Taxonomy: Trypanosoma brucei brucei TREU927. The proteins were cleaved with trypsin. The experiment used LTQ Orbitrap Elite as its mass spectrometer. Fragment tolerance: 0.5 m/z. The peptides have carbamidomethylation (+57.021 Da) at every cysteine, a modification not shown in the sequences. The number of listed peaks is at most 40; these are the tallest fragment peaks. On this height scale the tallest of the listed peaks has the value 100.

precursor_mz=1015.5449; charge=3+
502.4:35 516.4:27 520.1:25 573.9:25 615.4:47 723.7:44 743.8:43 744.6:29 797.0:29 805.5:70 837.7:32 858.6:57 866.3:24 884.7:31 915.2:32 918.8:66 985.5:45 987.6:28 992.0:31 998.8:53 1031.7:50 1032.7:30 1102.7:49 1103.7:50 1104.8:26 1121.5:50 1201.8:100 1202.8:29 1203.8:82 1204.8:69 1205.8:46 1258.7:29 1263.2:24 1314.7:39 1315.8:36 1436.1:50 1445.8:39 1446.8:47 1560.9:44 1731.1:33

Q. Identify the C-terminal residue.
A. That is arginine (R).

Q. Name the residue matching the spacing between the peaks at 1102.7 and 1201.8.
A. With a residue mass of 99.1, valine (V) matches the gap of 99.1.

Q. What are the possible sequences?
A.
#1 YRELQDIIAVLGIDELSEEDKLIVDR (0.99)

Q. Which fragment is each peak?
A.
- y4+, 502.4
- b8++, 516.4
- y5+, 615.4
- y12++, 723.7
- y6+, 743.8
- b6+, 805.5
- y14++, 837.7
- y7+, 858.6
- y15++ or y23+++, 866.3
- y8+, 987.6
- b8+, 1031.7
- b8+ isotope, 1032.7
- b9+, 1102.7
- b10+, 1201.8
- b10+ isotope, 1202.8
- y10+, 1203.8
- y10+ isotope, 1204.8
- b22-H2O++, 1263.2
- b25++, 1436.1
- y12+, 1445.8
- y13+, 1560.9
- y15+, 1731.1